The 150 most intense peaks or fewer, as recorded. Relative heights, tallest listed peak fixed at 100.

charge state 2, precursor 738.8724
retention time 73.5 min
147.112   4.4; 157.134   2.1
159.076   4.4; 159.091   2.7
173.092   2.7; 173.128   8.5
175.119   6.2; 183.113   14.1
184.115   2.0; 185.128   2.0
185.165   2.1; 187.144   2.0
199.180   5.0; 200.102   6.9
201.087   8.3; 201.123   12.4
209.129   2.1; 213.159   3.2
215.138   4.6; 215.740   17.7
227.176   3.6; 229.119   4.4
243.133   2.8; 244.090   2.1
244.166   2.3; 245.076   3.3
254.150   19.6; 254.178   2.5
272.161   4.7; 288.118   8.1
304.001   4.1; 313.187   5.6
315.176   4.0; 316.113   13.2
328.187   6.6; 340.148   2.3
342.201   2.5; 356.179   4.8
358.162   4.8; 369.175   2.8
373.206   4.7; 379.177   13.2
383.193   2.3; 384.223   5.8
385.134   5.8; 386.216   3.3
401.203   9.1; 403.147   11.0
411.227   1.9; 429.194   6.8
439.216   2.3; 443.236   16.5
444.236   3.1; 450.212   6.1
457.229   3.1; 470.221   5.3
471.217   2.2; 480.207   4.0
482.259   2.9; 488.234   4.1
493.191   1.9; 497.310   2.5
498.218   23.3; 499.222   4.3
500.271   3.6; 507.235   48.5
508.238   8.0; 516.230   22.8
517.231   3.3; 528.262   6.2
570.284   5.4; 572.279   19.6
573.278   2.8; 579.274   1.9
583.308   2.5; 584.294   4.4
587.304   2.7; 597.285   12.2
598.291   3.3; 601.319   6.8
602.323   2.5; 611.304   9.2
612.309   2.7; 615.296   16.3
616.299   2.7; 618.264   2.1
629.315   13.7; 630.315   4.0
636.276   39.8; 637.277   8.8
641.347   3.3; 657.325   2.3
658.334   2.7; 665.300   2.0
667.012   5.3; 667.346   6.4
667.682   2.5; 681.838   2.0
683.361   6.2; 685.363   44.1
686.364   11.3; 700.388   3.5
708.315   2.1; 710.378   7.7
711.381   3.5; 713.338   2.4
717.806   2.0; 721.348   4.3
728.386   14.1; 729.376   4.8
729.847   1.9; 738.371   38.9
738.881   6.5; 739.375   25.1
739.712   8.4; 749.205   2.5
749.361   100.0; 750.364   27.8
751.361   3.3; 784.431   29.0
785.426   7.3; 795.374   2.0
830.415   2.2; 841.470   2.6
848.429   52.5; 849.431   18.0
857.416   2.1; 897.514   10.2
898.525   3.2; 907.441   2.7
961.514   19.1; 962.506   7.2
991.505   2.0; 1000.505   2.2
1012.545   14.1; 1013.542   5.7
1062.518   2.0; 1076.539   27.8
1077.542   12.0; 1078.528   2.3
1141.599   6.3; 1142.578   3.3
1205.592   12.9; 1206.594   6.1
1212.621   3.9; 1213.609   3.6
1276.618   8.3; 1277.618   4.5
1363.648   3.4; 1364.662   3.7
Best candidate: LSAEDLVLEGAGM[+15.9949]R
Assignment confidence: confident, 99%
Elemental formula: C61H105N17O23S
Calculated monoisotopic mass: 1475.7290 Da
Precursor mass error: +0.8 ppm
Cleavages seen: 12 of 13
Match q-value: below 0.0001
Protein match: Laminin subunit gamma-1 (LAMC1, F1MD77)
Protein positions: 589-602
Residues whose order the peaks leave open: G12-M13
Peak annotations: int(SA) 159.076, int(AE-CO) 173.092, a2 173.128, y1 175.119, b2-H2O 183.113, b2-H2O iso1 184.115, int(LV-CO) 185.165, int(AE) 201.087, b2 201.123, int(LV) 213.159, int(LE-CO) 215.138, int(DL) 229.119, int(LE) 243.133, a3 244.166, int(ED) 245.076, b3-H2O 254.150, b3 272.161, int(SAE) 288.118, y3-CH4SO 315.176, int(AED) 316.113, int(DLV) 328.187, int(EDL-H2O) 340.148, int(VLE) 342.201, int(EDL) 358.162, a4 373.206, y3 379.177, b4-H2O 383.193, y4-CH4SO 386.216, b4 401.203, int(SAED) 403.147, y5-CH4SO 443.236, y5-CH4SO iso1 444.236, y4 450.212, int(EDLV) 457.229, a5 488.234, b5-H2O 498.218, b5-H2O iso1 499.222, y5 507.235, y5 iso1 508.238, b5 516.230, b5 iso1 517.231, y6-CH4SO 572.279, y6-CH4SO iso1 573.278, a6 601.319, a6 iso1 602.323, b6-H2O 611.304, b6-H2O iso1 612.309, y6-H2O 618.264, b6 629.315, b6 iso1 630.315, y6 636.276, y6 iso1 637.277, y7-CH4SO 685.363, y7-CH4SO iso1 686.364, a7 700.388, b7-H2O 710.378, b7-H2O iso1 711.381, b7 728.386, y7 749.361, y7 iso1 750.364, y7 iso2 751.361, y8-CH4SO 784.431, y8-H2O 830.415, b8 841.470, y8 848.429, y8 iso1 849.431, y9-CH4SO 897.514, y9-CH4SO iso1 898.525, y9 961.514, y10-CH4SO 1012.545, y10-CH4SO iso1 1013.542, y10 1076.539, y10 iso1 1077.542, y11 1205.592, y11 iso1 1206.594, y12-CH4SO 1212.621, y12 1276.618, y12 iso1 1277.618, y13 1363.648, y13 iso1 1364.662

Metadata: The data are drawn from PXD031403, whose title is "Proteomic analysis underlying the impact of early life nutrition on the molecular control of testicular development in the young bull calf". This sample is of Bos taurus origin. Experimental condition: material: testes parenchyma. Protease: trypsin. Mass spectrometer: Q Exactive. Fragmentation method: HCD.